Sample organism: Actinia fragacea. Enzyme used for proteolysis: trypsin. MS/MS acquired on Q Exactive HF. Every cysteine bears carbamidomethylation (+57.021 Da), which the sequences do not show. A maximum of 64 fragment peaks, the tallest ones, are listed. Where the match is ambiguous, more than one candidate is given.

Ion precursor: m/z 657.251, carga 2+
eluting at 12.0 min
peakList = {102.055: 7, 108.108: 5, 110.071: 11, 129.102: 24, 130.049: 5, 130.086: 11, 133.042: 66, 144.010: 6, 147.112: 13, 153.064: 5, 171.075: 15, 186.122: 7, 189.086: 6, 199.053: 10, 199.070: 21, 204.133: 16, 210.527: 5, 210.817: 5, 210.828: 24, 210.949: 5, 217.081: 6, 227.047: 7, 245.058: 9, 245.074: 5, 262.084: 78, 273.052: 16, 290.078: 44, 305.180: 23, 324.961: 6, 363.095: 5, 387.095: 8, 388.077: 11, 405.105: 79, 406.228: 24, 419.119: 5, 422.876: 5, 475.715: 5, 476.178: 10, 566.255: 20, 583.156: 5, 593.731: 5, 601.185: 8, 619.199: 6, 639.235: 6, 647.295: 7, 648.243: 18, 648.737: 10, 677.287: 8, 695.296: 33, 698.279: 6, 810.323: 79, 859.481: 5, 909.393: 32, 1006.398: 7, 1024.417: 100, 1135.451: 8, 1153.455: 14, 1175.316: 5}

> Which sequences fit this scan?
1. CEDVDECTTGK [confident, 99%]

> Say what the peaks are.
147.112 y1
204.133 y2
305.180 y3
406.228 y4
566.255 y5
695.296 y6
810.323 y7
909.393 y8
1024.417 y9
1153.455 y10
290.078 b2
405.105 b3
619.199 b5
129.102 y1-H2O
130.086 y1-NH3
186.122 y2-H2O
677.287 y6-H2O
1135.451 y10-H2O
387.095 b3-H2O
601.185 b5-H2O
133.042 a1
262.084 a2
648.243 precursor-H2O++
648.737 precursor-NH3++
217.081 internal ED-CO
245.074 internal ED
102.055 Imm-E